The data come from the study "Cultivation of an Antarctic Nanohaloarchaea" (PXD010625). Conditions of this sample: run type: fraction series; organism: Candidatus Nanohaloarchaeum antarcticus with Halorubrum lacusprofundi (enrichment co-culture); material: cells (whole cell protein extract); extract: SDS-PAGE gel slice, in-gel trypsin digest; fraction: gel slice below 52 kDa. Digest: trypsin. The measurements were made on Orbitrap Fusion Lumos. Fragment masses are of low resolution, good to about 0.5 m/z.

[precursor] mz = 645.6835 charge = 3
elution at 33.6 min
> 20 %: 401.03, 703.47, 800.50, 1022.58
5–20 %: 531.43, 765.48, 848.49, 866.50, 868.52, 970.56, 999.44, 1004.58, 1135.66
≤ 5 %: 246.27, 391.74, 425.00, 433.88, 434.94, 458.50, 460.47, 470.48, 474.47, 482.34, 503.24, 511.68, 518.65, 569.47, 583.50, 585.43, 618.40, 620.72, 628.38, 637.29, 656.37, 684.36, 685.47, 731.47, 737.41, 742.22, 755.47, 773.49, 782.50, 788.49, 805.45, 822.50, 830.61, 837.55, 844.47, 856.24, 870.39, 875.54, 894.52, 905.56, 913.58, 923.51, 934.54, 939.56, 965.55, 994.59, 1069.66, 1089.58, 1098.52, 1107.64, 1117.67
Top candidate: KYAGPTFTVGLPGDGTVVR
Est. probability: 99%
Alternatives: n/a
Formula: C88H139N23O26
Calculated mass: 1934.0262 Da
Backbone bonds with an ion: 9 of 18
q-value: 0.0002
Measured neutral mass: 1934.029 Da
Annotated peaks:
800.50,y8
401.03,y8++
1022.58,b10
703.47,y7
1135.66,b11
970.56,y10
531.43,y5
866.50,b8
848.49,b8-H2O
765.48,b7
1004.58,b10-H2O
1117.67,b11-H2O
685.47,y7-H2O
965.55,b9
618.40,b6
913.58,y9
731.47,b15++
1069.66,y11
628.38,y6-H2O